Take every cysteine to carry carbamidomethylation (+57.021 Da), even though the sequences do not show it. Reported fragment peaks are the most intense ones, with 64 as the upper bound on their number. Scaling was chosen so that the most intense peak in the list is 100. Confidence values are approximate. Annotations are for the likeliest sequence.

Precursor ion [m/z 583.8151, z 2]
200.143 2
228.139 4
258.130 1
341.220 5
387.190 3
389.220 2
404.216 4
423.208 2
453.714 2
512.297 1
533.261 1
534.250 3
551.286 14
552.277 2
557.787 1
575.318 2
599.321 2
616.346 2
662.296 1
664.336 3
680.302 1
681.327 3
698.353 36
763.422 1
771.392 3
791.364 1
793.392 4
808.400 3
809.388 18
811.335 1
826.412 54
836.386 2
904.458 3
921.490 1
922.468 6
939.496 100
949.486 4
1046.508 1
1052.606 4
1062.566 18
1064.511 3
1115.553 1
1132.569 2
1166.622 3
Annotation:
y3 +QEK: 404.216
y4 +F: 551.286
y5 +F: 698.353
y6 +Q: 826.412
y7 +L: 939.496
b3 +NIL: 341.220
b5 +QF: 616.346
b6 +F: 763.422
y3-NH3: 387.190
y5-NH3: 681.327
y6-H2O: 808.400
y6-NH3: 809.388
y7-H2O: 921.490
y7-NH3: 922.468
b5-NH3: 599.321
a2: 200.143
precursor: 1166.622
LQF internal: 389.220
Match: NILQFFQEK - 99%
Modifications: none | Elemental formula: C55H83N13O15 | Calculated monoisotopic mass: 1165.6132 Da | Backbone bonds with an ion: 5 of 8 | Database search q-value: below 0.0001 | Order taken from the database: N1-I2, Q7-K9

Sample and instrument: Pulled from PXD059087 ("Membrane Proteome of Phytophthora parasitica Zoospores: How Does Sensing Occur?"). Sample origin: Phytophthora nicotianae. Sample conditions: material: zoospore flagella membrane fraction; time: zoospore stage; medium: V8 liquid medium, then 2% water agar for 7 days, zoospores released in water; extract: membrane-enriched (Mem-PER), SDS-PAGE gel band in-gel tryptic digest. The peptides result from digestion with trypsin. The measurements were made on timsTOF Pro.